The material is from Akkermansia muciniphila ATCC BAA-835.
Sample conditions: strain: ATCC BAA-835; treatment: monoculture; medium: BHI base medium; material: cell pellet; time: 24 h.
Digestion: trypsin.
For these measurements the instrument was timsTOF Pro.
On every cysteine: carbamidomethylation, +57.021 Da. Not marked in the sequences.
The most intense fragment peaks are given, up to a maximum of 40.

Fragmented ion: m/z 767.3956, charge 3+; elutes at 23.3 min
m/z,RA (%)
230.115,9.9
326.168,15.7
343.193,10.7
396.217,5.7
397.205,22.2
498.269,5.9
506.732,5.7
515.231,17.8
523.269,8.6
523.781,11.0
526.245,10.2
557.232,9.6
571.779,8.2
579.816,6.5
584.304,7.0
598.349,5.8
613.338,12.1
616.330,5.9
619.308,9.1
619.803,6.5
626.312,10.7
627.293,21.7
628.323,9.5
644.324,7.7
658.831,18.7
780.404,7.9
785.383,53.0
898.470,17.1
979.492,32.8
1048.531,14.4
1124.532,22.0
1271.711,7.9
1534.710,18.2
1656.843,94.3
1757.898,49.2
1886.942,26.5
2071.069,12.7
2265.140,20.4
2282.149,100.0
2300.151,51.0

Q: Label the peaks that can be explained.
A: {"613.34": "y5", "785.38": "y7", "898.47": "y8", "523.27": "y9(2+)", "579.82": "y10(2+)", "1271.71": "y11", "780.40": "y13(2+)", "1656.84": "y14", "1757.90": "y15", "1886.94": "y16", "979.49": "y17(2+)", "2071.07": "y18", "230.12": "b2", "343.19": "b3", "644.32": "b6", "326.17": "b3-17", "396.22": "b4-18", "397.21": "b4-17", "526.25": "b5-17", "626.31": "b6-18", "627.29": "b6-17", "1124.53": "b10-18", "616.33": "a6"}

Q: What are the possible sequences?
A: QTLAETPCQLLFIGDSITHR
Assignment confidence: 0.99

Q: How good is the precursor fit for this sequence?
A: Calculation gives m/z 767.3950, hence an error of +0.8 ppm.